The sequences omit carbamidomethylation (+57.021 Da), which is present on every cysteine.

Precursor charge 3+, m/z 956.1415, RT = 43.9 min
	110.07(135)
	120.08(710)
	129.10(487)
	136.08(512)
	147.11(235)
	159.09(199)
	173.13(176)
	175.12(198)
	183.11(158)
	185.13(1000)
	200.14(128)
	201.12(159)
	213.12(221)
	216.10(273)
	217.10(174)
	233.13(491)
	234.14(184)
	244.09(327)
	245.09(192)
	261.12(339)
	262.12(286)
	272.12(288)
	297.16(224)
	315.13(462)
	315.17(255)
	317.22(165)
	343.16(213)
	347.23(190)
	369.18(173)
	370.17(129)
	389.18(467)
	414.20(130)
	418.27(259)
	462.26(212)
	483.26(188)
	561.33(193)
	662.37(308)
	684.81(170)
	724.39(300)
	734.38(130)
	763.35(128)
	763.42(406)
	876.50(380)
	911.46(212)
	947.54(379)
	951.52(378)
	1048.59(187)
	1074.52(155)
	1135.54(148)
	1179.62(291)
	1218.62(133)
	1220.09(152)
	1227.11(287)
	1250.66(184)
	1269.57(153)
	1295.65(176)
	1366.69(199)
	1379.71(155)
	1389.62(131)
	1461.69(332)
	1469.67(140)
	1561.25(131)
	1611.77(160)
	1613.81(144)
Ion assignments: 147.11 is y1 +K, 317.22 is y3 +GL, 418.27 is y4 +T, 561.33 is y5 +E(me), 724.39 is y6 +Y, 951.52 is y8 +NL, 1179.62 is y10 +DI, 1250.66 is y11 +A, 1379.71 is y12 +E, 1613.81 is y14 +AY, 1227.11 is y22++, 272.12 is b3 +VDG, 343.16 is b4 +A, 414.20 is b5 +A, 129.10 is y1-H2O, 201.12 is y4-NH3++, 315.17 is a4, 244.09 is DGA internal, 297.16 is GAAP internal, 315.13 is DGAA internal, 370.17 is PTGN internal, 483.26 is PTGNI internal, 136.08 is imm. Y
Top candidate: VDGAAPTGNIKNDAYEADINLYE(me)TGLK
Chance of being right: 90%
Alternative assignments: none found
PTMs: methylation on E23
Chemical formula: C125H196N32O45
Monoisotopic mass: 2865.4032 Da
Mass error: -0.2 ppm
Share of listed intensity explained: 37%
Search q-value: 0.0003
Residues the ladder does not order: V1-G3, P6-D13, A14-Y15, D18-I19, N20-L21, G25-L26

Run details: Sample source (organism): Prevotella intermedia ATCC 25611 = DSM 20706. The sample: strain: ATCC 25611. Digestion of the proteins employed trypsin. The instrument in this experiment was Orbitrap Fusion Lumos.